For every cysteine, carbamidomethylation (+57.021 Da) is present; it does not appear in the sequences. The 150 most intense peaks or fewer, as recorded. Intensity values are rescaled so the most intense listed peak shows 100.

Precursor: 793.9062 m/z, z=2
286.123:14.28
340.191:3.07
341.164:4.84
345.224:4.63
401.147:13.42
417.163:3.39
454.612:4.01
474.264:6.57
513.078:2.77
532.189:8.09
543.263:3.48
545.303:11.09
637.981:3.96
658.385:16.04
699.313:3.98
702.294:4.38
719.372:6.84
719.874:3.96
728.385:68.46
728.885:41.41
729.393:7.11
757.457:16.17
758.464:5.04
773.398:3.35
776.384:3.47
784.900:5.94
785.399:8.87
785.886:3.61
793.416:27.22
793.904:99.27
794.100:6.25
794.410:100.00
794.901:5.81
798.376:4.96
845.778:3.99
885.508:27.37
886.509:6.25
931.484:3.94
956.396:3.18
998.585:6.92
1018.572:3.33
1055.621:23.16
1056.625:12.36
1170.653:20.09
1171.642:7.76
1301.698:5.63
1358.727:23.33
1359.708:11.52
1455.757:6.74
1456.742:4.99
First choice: MPGMDGLQVLAEVAR, probability 0.99
Modifications: none | Elemental formula: C67H115N19O21S2 | Error: +1.4 ppm | Matched intensity: 83% | Bond coverage: 12 of 14 | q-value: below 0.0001 | Protein match: Sigma-54 dependent DNA-binding response regulator FrgC (frgC, Q1DD85) | Protein's organism: Myxococcus xanthus | Order not shown by the fragments: V13-R15
Annotated peaks: 286.123 (b3) | 345.224 (y3) | 401.147 (int. PGMD) | 417.163 (b4) | 474.264 (y4) | 532.189 (b5) | 545.303 (y5) | 658.385 (y6) | 702.294 (b7) | 719.372 (y14-H2O(2+)) | 719.874 (y14-H2O(2+) iso1) | 728.385 (y14(2+)) | 728.885 (y14(2+) iso1) | 729.393 (y14(2+) iso2) | 757.457 (y7) | 758.464 (y7 iso1) | 784.900 (p-H2O(2+)) | 785.399 (p-NH3(2+)) | 793.904 (p(2+)) | 794.410 (p(2+) iso1) | 885.508 (y8) | 886.509 (y8 iso1) | 998.585 (y9) | 1055.621 (y10) | 1056.625 (y10 iso1) | 1170.653 (y11) | 1301.698 (y12) | 1358.727 (y13) | 1455.757 (y14)

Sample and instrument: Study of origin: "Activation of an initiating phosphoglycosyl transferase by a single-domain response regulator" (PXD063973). Species sampled: Myxococcus xanthus DK 1622. Sample details: strain: DK1622 background; material: cells. enzyme=trypsin. Instrument and fragmentation method: Orbitrap Exploris 480, HCD.